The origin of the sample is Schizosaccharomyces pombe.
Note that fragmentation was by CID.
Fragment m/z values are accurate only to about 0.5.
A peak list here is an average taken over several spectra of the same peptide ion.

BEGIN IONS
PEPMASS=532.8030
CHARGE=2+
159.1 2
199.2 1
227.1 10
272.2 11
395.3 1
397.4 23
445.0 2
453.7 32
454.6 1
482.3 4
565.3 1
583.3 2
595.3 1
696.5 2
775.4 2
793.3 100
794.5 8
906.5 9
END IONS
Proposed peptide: SALPTISFTK, probability 99%
PTMs: none; Chemical formula: C49H81N11O15; Share of listed intensity explained: 89%; Organism: Schizosaccharomyces pombe; Residues the ladder does not order: S1-A2, T5-I6, F8-K10
What each peak is: 395.3 y3+; 482.3 y4+; 696.5 y6+; 793.3 y7+; 397.4 y7++; 906.5 y8+; 453.7 y8++; 159.1 b2+; 272.2 b3+; 583.3 b6+; 445.0 y8-H2O++; 565.3 b6-H2O+